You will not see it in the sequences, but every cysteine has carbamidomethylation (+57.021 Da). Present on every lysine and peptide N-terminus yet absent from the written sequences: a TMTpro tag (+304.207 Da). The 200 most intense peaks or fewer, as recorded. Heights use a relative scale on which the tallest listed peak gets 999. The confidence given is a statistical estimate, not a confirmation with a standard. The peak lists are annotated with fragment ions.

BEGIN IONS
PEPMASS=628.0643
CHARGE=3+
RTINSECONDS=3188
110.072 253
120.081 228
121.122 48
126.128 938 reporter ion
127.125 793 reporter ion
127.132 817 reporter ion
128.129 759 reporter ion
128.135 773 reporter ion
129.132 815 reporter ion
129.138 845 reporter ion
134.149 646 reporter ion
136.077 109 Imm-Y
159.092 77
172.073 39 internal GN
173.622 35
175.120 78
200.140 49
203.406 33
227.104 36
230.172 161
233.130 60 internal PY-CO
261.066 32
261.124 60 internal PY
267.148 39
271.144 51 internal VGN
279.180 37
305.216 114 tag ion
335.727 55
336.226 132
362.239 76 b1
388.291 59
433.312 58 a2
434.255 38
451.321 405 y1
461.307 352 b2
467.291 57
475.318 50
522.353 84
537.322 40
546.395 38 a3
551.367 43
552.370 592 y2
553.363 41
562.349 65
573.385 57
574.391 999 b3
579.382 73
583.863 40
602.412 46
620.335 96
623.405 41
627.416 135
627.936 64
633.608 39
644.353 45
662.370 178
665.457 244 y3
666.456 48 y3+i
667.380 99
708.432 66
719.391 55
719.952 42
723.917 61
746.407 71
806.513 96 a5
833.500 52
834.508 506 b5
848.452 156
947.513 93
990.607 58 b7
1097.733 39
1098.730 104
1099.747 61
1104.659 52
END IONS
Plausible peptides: {"GVLPYVGNLITK": 0.99}
Elemental formula: C76[13C]14H150N16[15N]4O22; Explained intensity: 74%; Backbone bonds with an ion: 8 of 11; Protein: E3 ubiquitin-protein ligase UBR4 (Ubr4, A2AN08); Position in protein: 4201-4212; Protein's organism: Mus musculus; Neutral mass: 1881.171 Da; Order not fixed by the main ion series: P4-Y5, V6-G7, N8-L9

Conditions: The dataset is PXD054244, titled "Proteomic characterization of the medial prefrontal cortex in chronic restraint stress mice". Sample origin: Mus musculus. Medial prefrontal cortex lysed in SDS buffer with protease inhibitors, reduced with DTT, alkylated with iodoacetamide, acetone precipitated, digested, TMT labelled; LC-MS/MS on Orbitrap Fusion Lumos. Experimental condition: material: medial prefrontal cortex. Digestion of the proteins employed trypsin. The data come from Orbitrap Fusion Lumos.